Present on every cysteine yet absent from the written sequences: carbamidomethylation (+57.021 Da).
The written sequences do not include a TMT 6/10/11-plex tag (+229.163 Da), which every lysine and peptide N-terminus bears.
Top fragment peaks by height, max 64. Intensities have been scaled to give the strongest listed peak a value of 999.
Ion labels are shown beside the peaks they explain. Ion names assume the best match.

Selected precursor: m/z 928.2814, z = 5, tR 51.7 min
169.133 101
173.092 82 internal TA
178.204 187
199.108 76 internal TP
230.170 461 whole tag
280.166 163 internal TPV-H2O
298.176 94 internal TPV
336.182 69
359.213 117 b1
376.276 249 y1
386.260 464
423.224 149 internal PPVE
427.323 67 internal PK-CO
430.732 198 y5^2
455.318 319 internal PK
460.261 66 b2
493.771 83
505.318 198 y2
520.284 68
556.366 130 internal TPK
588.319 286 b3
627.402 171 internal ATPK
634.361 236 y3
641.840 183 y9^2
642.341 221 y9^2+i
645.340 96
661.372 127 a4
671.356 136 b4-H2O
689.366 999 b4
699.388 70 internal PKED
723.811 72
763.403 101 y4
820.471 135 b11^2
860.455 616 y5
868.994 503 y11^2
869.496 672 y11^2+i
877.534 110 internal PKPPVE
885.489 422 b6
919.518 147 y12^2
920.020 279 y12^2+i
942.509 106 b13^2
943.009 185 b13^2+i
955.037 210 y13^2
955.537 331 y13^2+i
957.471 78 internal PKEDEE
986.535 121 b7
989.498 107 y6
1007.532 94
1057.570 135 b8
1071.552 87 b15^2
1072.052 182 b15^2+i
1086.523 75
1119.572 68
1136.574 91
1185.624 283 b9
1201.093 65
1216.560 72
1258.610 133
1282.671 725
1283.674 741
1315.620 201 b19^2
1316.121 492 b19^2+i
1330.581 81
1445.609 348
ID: ETQTPVTAQPKEDEEEEDDVATPKPPVEPEEEK (prob. 0.99)
Theoretical neutral mass: 4636.3579 Da
Precursor mass error: +2.7 ppm
Share of listed intensity explained: 74%
Protein: Cytoplasmic dynein 1 intermediate chain 2 (Dync1i2, O88487)
Position in protein: 133-165
Organism: Mus musculus

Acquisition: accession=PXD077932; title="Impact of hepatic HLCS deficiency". The sample comes from Mus musculus. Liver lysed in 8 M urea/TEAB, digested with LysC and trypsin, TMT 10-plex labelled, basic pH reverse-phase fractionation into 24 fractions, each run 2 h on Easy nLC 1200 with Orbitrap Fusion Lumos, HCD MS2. Experimental condition: run type: fraction series; material: liver; genotype: Hlcs floxed; time: 24 h fasted; tmt mix: eGFP-injected control and iCre-injected Hlcs liver knockout; fraction: 12. The proteins were cleaved with trypsin. Instrument: Orbitrap Fusion Lumos; fragmentation: HCD.